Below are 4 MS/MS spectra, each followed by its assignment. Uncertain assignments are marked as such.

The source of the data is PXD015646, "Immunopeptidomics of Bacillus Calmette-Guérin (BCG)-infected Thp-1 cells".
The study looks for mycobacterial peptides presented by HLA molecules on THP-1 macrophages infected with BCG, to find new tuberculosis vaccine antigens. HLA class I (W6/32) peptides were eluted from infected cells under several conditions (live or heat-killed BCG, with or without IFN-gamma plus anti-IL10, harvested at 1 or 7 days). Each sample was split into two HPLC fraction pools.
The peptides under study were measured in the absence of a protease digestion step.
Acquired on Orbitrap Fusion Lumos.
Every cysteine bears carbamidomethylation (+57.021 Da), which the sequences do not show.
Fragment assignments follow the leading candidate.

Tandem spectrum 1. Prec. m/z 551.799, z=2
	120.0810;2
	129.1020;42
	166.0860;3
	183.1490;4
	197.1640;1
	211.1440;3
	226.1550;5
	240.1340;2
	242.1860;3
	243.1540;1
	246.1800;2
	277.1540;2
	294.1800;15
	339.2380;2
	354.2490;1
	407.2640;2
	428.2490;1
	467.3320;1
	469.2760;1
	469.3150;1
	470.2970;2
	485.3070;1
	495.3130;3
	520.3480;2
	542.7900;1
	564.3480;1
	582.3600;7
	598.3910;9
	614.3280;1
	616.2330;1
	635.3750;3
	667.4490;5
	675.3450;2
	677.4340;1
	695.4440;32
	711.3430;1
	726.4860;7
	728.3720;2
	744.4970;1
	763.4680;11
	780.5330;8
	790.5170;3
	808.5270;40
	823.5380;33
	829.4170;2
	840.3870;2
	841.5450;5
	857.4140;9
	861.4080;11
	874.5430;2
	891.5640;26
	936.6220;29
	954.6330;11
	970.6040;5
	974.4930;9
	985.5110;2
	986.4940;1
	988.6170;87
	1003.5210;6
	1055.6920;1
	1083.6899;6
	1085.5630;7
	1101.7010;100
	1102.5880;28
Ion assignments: 246.18 [y2+], 675.35 [y5+], 861.41 [y7+], 974.49 [y8+], 242.19 [b2+], 428.25 [b4+], 614.33 [b5+], 728.37 [b6+], 857.41 [b7+], 985.51 [b8+], 711.34 [b6-NH3+], 840.39 [b7-NH3+], 829.42 [a7+], 542.79 [precursor-H2O++], 1102.59 [precursor+]
Sequence: KLGEWNEKV (fairly confident, 90%)
Protein match: Tumor protein D54 (TPD52L2, O43399) | Residues the ladder does not order: G3-E4

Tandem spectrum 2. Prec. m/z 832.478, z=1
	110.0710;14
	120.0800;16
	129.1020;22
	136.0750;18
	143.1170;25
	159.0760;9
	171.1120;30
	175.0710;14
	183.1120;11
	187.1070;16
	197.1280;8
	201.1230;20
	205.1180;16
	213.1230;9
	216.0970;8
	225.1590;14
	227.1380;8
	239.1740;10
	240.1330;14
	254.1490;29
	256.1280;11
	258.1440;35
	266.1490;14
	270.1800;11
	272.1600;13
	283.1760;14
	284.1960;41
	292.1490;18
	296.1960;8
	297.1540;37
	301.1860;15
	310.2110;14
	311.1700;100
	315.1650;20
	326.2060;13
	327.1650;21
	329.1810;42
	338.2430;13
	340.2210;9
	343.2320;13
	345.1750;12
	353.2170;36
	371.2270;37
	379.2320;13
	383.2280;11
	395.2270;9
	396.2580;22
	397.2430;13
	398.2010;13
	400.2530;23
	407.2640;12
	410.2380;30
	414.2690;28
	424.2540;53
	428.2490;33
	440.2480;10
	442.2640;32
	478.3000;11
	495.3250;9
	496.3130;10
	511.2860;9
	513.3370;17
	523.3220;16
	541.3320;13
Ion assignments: 205.12 [y2+], 292.15 [y3+], 201.12 [b2+], 258.14 [b3+], 371.23 [b4+], 442.26 [b5+], 541.33 [b6+], 187.11 [y2-H2O+], 353.22 [b4-H2O+], 424.25 [b5-H2O+], 523.32 [b6-H2O+], 343.23 [a4+], 414.27 [a5+], 513.34 [a6+], 284.20 [LGL internal], 345.18 [AVSS internal]
Sequence: SLGLAVSSV (tentative, 50%) or GLLSAVSSV (doubtful, 35%)
Different peptides fit this precursor.

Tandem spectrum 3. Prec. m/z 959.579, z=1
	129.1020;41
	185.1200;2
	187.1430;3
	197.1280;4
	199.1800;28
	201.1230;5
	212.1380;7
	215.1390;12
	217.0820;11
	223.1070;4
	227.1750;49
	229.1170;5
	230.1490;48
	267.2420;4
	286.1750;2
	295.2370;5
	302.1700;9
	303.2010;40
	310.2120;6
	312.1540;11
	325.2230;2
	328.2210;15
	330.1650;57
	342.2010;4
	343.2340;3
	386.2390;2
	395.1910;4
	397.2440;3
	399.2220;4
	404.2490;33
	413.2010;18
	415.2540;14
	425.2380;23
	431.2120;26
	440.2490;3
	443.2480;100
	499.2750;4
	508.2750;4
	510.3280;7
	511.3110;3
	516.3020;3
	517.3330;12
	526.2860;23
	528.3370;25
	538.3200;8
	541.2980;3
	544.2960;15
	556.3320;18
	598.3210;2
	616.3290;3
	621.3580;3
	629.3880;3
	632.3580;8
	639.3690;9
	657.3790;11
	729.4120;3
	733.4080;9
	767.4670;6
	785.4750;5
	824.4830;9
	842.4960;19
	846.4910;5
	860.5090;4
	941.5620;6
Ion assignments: 303.20 [y3+], 404.25 [y4+], 517.33 [y5+], 632.36 [y6+], 733.41 [y7+], 846.49 [y8+], 227.18 [b2+], 328.22 [b3+], 443.25 [b4+], 556.33 [b5+], 657.38 [b6+], 785.48 [b7+], 842.50 [b8+], 386.24 [y4-H2O+], 425.24 [b4-H2O+], 538.32 [b5-H2O+], 639.37 [b6-H2O+], 767.47 [b7-H2O+], 824.48 [b8-H2O+], 199.18 [a2+], 415.25 [a4+], 528.34 [a5+], 629.39 [a6+], 941.56 [precursor-H2O+], 187.14 [LT-CO internal], 197.13 [LT-H2O internal], 201.12 [DI-CO internal], 212.14 [TK-H2O internal], 215.14 [LT internal], 217.08 [TD internal], 229.12 [DI internal], 230.15 [TK internal], 312.15 [LTD-H2O internal], 325.22 [ITK-H2O internal], 330.17 [LTD internal], 343.23 [ITK internal], 431.21 [TDIT internal]
Sequence: ILTDITKGV (confident, 99%)
Protein match: Elongation factor 2 (EEF2, P13639) | Residues the ladder does not order: none

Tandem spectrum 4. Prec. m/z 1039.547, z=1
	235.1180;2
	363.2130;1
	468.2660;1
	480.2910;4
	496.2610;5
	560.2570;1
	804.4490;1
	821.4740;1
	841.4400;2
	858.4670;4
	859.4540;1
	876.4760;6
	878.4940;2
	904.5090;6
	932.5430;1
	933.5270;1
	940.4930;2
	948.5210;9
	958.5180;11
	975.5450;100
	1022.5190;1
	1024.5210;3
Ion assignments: 480.29 [y4+], 821.47 [y7+], 560.26 [b5+], 804.45 [y7-NH3+], 904.51 [y8-CH4SO+], 496.26 [b5-CH4SO+], 858.47 [b8-CH4SO+], 975.55 [precursor-CH4SO+], 1022.52 [precursor-NH3+]
Sequence: AM[Oxidation]NARPHKV (fairly confident, 90%)
Residues the ladder does not order: A1-M2, N3-R5, P6-V9